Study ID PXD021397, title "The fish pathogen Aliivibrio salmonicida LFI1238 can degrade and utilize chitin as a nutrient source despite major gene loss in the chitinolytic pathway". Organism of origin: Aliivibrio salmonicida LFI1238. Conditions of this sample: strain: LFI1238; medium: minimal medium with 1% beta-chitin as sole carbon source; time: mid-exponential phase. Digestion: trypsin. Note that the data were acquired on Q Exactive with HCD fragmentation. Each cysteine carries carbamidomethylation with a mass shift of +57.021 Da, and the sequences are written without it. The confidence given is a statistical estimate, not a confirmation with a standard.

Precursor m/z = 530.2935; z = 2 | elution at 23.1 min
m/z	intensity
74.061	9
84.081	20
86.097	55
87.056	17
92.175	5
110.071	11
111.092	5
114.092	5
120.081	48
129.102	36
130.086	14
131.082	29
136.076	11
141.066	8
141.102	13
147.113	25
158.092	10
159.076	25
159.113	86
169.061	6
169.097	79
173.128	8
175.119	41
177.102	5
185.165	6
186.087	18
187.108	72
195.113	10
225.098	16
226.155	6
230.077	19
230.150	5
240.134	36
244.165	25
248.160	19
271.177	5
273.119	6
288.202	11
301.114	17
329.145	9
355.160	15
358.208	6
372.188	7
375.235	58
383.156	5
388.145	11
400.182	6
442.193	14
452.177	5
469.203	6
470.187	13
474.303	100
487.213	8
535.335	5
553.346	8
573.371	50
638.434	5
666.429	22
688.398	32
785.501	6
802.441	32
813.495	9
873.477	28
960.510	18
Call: VSANDVVSIR, high, 99%
Chemical formula: C44H78N14O16 | Calculated mass: 1058.5720 Da | Precursor mass error: +0.4 ppm | Intensity explained: 71% | Bonds covered: 9 of 9 | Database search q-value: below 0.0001 | Observed mass: 1058.572 Da | Stretches of unproven order: none
Labelled peaks: 86.10: Imm-L/I, 87.06: Imm-N, 131.08: internal SA-CO, 141.07: internal SA-H2O, 158.09: y1-NH3+, 159.08: internal SA, 159.11: a2+, 169.10: b2-H2O+, 175.12: y1+, 186.09: internal AN, 187.11: b2+, 230.08: internal ND, 230.15: a3+, 240.13: b3-H2O+, 271.18: y2-NH3+, 273.12: internal SAN, 288.20: y2+, 301.11: internal AND, 329.15: internal NDV, 355.16: b4-NH3+, 358.21: y3-NH3+, 372.19: b4+, 375.24: y3+, 388.15: internal SAND, 400.18: internal ANDV, 469.20: b5-H2O+, 470.19: b5-NH3+, 474.30: y4+, 487.21: b5+, 573.37: y5+, 688.40: y6+, 802.44: y7+, 873.48: y8+, 960.51: y9+